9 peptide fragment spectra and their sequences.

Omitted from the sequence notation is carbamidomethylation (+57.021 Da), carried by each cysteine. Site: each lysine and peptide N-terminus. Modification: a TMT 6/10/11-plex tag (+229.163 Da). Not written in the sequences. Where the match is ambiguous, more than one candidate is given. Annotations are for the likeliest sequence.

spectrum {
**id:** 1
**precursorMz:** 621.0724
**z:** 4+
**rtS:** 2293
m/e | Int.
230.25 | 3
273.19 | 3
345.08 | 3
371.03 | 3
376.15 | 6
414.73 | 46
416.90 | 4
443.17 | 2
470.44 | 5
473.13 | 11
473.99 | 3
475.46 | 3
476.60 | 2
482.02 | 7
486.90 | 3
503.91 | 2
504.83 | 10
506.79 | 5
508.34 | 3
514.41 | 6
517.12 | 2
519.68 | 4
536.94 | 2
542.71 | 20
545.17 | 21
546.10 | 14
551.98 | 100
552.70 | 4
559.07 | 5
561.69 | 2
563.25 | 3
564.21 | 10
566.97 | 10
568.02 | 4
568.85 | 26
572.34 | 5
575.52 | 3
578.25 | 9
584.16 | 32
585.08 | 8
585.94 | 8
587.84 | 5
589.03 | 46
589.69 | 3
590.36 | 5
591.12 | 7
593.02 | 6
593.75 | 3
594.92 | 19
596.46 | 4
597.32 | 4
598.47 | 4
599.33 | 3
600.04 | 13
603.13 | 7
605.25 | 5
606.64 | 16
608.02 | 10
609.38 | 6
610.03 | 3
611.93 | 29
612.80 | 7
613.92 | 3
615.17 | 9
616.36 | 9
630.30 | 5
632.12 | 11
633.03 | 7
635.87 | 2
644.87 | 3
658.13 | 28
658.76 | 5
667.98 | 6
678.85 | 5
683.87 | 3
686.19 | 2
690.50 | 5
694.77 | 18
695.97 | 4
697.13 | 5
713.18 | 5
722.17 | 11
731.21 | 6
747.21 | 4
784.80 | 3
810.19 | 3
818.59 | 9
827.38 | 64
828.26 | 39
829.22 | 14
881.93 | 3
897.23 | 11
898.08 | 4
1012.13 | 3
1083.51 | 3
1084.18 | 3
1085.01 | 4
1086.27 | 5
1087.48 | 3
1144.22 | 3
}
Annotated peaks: {"414.73": "y7++", "722.17": "b10++", "827.38": "b12++", "551.98": "b12+++", "818.59": "b12-H2O++", "632.12": "y11++ or y5"}
Peptide: EAEHHCLLHSPIPVTCPVR - confident
Intensity explained: 25%
Species: Mus musculus

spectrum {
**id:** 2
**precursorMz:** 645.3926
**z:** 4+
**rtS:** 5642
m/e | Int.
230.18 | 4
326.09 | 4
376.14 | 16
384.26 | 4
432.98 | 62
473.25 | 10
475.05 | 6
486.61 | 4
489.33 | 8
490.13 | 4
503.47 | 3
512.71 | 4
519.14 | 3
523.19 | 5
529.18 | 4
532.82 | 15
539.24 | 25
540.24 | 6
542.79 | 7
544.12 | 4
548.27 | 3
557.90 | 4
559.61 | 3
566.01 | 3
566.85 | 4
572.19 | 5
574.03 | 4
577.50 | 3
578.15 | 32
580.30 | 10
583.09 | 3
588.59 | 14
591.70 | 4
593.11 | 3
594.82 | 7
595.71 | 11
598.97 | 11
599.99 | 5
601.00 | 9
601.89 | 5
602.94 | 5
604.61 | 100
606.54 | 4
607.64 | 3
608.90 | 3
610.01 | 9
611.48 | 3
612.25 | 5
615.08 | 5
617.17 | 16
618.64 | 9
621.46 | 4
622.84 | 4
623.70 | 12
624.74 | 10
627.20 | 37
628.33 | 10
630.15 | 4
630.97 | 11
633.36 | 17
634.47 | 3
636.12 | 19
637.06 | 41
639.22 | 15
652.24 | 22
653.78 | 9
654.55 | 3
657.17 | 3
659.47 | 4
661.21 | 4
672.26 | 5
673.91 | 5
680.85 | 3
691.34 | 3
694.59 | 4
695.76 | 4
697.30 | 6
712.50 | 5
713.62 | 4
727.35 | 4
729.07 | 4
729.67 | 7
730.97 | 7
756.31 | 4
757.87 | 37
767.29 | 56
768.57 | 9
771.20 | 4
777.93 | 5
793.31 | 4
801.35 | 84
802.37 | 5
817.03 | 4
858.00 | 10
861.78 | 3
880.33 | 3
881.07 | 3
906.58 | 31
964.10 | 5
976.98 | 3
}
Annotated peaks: {"580.30": "y7++", "757.87": "y11++", "801.35": "y12++", "858.00": "y13++", "906.58": "y14++", "604.61": "y14+++", "539.24": "b3", "767.29": "b5", "489.33": "b7++", "532.82": "b8++", "618.64": "b10++", "653.78": "b11++", "637.06": "y8++ or y15-H2O+++", "652.24": "b4 or y3-NH3", "540.24": "b3 13C"}
Peptide: LPVIDPISGNALYILTHKR - confident
Intensity explained: 43%
Species: Mus musculus

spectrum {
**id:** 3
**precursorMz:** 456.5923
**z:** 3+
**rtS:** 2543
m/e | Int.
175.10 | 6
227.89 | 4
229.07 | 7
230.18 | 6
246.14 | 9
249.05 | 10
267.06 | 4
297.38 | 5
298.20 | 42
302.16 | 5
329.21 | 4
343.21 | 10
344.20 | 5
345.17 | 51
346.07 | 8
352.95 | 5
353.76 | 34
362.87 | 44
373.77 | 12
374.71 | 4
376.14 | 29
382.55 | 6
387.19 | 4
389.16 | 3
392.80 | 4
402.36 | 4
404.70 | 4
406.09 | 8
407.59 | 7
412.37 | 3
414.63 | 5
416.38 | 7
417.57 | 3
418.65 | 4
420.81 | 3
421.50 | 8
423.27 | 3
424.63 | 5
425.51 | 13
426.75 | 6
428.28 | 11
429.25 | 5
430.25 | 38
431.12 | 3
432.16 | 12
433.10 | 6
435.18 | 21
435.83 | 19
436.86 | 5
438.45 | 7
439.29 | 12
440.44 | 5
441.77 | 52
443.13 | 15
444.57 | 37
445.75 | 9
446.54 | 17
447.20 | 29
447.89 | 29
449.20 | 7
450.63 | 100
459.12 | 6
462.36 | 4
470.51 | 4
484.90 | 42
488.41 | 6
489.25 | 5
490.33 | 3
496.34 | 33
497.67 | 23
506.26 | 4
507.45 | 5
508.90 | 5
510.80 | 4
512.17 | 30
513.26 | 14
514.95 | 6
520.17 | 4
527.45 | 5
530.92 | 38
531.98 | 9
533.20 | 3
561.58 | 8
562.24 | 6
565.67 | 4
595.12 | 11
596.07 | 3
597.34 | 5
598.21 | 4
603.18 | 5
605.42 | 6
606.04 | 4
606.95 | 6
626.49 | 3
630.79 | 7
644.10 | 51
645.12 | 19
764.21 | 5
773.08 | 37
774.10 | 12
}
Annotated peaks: {"246.14": "y2", "345.17": "y3", "595.12": "y5", "298.20": "y5++", "362.87": "y6++", "644.10": "b3", "773.08": "b4", "512.17": "b6++", "561.58": "b7++", "446.54": "b5-H2O++", "450.63": "precursor-H2O+++", "596.07": "y5 13C", "645.12": "b3 13C", "774.10": "b4 13C"}
Peptide: VWEEHLVAR - fairly confident
Intensity explained: 34%
Species: Mus musculus

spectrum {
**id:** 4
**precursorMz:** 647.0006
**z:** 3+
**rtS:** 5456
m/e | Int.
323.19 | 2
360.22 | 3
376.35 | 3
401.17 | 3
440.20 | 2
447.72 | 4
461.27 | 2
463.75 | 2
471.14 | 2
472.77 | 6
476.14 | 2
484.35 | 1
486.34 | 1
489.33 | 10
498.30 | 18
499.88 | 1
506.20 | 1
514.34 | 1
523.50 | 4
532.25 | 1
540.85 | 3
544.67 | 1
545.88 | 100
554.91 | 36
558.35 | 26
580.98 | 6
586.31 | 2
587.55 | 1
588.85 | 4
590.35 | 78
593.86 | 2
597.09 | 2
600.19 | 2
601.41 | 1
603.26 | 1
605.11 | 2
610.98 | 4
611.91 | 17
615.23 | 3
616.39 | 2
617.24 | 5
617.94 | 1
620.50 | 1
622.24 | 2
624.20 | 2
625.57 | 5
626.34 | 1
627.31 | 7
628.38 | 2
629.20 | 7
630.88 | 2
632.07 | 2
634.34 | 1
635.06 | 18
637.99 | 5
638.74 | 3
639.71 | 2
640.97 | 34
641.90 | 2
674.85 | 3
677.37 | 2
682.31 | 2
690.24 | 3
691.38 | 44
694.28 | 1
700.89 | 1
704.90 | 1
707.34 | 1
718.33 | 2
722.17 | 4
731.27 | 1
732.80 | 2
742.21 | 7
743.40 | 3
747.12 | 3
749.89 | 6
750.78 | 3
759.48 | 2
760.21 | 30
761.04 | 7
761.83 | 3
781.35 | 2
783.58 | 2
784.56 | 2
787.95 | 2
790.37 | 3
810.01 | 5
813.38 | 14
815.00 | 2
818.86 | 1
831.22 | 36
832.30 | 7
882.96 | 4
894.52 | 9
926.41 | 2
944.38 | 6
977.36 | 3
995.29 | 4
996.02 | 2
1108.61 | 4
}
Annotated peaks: {"360.22": "y3", "558.35": "y5", "760.21": "y7", "831.22": "y8", "944.38": "y9", "472.77": "y9++", "894.52": "b7", "995.29": "b8", "498.30": "b8++", "1108.61": "b9", "554.91": "b9++", "590.35": "b10++", "691.38": "b12++", "813.38": "y8-H2O", "489.33": "b8-H2O++", "545.88": "b9-H2O++", "640.97": "precursor-H2O+++", "761.04": "y7 13C", "832.30": "y8 13C"}
Peptide: GAQGFGFTIADSPTGQR - confident
Intensity explained: 66%

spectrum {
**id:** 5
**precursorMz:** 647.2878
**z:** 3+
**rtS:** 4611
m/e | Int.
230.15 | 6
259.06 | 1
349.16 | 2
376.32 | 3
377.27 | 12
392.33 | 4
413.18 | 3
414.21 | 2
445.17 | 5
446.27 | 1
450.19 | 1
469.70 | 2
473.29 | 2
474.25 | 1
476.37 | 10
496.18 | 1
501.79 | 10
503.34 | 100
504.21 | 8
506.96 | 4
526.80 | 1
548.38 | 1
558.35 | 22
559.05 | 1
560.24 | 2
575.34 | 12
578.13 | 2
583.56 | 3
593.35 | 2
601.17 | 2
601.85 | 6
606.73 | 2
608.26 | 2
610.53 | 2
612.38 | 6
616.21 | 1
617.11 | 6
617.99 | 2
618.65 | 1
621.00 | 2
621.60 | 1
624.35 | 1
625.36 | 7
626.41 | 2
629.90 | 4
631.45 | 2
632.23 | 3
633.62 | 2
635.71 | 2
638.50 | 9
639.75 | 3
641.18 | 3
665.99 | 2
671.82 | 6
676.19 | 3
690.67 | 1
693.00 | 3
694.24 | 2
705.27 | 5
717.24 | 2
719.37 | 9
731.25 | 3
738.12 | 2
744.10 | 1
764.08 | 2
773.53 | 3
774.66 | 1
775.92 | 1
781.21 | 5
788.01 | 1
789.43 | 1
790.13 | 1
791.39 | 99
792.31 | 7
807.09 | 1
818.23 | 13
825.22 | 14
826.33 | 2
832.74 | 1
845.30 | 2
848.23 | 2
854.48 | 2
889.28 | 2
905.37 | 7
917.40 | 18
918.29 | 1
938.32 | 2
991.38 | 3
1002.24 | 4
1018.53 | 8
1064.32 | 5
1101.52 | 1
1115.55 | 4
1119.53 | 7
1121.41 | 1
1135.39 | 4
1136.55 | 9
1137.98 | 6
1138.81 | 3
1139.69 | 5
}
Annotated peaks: {"738.12": "y6", "825.22": "y7", "413.18": "y7++", "938.32": "y8", "501.79": "b7++", "1115.55": "b8", "558.35": "b8++", "601.85": "b9++", "560.24": "y5-H2O", "826.33": "y7 13C"}
Peptide: TGCPEDLISCADCGR - fairly confident
Intensity explained: 12%
Species: Mus musculus

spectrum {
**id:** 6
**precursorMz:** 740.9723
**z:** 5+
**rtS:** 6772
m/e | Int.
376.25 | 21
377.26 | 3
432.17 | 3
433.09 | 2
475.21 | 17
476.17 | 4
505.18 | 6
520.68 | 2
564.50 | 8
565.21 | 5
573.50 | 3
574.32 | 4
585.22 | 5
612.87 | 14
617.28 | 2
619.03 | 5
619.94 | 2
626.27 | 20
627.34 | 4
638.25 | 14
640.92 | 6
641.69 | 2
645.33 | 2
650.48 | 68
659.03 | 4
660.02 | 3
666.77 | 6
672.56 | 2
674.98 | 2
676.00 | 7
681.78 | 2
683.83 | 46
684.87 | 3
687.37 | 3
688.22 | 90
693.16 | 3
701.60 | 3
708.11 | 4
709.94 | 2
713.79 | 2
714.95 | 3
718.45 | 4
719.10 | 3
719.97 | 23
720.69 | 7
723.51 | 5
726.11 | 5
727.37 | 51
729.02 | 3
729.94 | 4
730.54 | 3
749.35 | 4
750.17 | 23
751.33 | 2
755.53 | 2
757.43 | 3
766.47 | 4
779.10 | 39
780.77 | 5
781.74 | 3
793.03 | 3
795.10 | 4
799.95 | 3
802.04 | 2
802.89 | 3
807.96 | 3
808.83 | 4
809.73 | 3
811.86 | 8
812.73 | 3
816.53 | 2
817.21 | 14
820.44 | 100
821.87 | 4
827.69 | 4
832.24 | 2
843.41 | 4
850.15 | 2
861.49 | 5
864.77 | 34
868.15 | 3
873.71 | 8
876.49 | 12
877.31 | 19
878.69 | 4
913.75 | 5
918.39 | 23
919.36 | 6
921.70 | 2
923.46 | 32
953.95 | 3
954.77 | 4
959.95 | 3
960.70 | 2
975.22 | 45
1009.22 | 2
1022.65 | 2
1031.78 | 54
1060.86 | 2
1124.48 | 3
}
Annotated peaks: {"376.25": "y1", "626.27": "y9++", "683.83": "y10++", "727.37": "y11++", "820.44": "y12++", "877.31": "y13++", "960.70": "b4", "638.25": "b7++", "918.39": "b12++", "975.22": "b13++", "1031.78": "b14++"}
Peptide: FKEPPAFGPMCDLLWSDPSEDFGNEK - confident
Intensity explained: 38%
Species: Mus musculus

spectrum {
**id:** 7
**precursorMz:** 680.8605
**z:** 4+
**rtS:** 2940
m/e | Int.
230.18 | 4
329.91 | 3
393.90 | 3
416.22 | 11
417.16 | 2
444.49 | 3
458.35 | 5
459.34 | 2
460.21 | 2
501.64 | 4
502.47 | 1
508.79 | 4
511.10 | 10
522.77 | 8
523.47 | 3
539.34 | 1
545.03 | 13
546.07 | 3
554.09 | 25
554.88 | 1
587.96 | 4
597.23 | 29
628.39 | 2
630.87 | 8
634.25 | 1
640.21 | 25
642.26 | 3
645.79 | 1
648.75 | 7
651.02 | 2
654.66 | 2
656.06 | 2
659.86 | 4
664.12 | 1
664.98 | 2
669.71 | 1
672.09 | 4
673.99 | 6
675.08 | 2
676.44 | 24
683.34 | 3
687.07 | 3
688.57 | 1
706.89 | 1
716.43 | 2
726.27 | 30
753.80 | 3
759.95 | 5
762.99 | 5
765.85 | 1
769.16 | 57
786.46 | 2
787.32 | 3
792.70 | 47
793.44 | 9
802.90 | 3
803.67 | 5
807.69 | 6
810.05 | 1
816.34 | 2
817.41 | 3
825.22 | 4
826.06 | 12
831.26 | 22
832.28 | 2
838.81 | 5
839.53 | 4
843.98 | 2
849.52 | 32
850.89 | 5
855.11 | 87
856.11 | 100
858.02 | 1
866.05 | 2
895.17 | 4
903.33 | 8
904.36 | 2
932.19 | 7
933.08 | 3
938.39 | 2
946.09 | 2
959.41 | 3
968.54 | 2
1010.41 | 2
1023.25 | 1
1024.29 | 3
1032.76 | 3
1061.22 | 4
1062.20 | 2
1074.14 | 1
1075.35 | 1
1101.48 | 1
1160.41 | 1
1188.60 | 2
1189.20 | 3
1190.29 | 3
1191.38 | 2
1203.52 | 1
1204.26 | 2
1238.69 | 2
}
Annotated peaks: {"416.22": "y4", "545.03": "y5", "932.19": "y8", "1061.22": "y9", "838.81": "y12++", "903.33": "y13++", "597.23": "b9+++", "726.27": "b12+++", "769.16": "b13+++", "1188.60": "b14++", "792.70": "b14+++", "849.52": "b16+++", "522.77": "b5++ or y9-NH3++", "640.21": "b2-H2O or b10+++", "676.44": "precursor-H2O++++", "417.16": "y4 13C", "546.07": "y5 13C", "933.08": "y8 13C", "1062.20": "y9 13C"}
Peptide: AKQEEKEEEEEEEAVAR - confident
Intensity explained: 40%
Species: Mus musculus

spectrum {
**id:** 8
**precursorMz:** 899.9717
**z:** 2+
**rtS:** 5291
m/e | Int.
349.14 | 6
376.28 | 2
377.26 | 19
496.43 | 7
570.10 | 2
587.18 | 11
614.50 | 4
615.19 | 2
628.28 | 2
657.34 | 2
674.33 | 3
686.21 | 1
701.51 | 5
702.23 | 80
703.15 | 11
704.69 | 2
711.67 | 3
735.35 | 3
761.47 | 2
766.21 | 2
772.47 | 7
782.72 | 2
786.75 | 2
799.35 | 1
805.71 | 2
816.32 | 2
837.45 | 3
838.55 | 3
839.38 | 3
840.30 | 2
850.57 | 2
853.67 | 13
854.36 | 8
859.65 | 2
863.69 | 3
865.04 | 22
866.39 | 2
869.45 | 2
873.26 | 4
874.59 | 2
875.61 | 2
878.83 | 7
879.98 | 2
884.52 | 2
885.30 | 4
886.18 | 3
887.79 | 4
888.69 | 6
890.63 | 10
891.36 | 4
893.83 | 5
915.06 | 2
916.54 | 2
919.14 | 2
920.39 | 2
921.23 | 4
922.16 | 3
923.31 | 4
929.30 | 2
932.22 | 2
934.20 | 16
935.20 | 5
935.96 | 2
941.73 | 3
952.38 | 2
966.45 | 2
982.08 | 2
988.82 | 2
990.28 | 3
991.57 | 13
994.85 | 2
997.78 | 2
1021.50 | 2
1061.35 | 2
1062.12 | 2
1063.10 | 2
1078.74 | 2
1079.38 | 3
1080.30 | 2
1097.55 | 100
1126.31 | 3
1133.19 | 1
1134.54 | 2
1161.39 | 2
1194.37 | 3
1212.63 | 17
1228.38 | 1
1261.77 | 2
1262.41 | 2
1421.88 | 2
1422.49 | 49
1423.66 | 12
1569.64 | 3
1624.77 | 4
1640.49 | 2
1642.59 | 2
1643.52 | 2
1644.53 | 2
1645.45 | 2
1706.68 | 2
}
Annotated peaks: {"934.20": "y8", "1097.55": "y9", "1422.49": "y12", "711.67": "y12++", "377.26": "b1", "702.23": "b4", "865.04": "b5", "1624.77": "b12", "1079.38": "y9-H2O", "349.14": "a1", "587.18": "y5 or b3", "1212.63": "b8 or y10", "890.63": "precursor-H2O++", "703.15": "b4 13C", "935.20": "y8 13C", "1423.66": "y12 13C"}
Peptide: FPIDYPYSPPAFR - confident
Intensity explained: 60%
Species: Mus musculus

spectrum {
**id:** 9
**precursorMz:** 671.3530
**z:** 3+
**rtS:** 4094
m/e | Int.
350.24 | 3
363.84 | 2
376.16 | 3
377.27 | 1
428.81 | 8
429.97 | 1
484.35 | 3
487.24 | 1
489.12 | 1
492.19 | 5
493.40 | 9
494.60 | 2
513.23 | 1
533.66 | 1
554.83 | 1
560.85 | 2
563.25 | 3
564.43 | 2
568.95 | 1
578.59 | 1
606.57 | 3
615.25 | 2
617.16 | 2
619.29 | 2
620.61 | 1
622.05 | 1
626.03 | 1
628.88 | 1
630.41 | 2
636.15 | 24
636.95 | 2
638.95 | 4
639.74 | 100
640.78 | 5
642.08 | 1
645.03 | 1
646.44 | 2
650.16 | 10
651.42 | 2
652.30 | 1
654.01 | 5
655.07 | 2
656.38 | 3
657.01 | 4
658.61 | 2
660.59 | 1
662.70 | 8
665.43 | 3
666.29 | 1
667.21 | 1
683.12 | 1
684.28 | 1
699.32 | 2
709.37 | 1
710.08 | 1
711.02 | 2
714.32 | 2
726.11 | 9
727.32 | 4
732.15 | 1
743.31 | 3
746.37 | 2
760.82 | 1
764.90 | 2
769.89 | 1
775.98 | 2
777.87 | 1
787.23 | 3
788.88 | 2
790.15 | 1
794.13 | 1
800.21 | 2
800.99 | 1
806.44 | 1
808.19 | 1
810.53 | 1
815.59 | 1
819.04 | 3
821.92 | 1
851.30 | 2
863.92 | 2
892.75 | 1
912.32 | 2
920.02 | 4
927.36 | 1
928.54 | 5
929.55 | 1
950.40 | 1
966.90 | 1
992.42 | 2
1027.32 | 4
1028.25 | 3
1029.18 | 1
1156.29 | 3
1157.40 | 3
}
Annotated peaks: {"743.31": "y6", "428.81": "y7++", "493.40": "y8++", "563.25": "b3", "726.11": "b4", "1027.32": "b6", "1156.29": "b7", "1028.25": "b6 13C"}
Peptide: YAVYWDELPSEVRR - fairly confident
Intensity explained: 12%
Species: Mus musculus

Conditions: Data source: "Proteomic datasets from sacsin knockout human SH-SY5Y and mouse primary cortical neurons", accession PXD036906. Organism of origin: Mus musculus. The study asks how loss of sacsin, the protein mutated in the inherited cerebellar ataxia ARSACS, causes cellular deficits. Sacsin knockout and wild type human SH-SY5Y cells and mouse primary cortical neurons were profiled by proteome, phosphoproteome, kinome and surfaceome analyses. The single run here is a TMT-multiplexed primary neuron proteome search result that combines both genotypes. Digestion of the proteins employed trypsin. The spectra were recorded with CID fragmentation. MS2 resolution: low (0.5 m/z tolerance).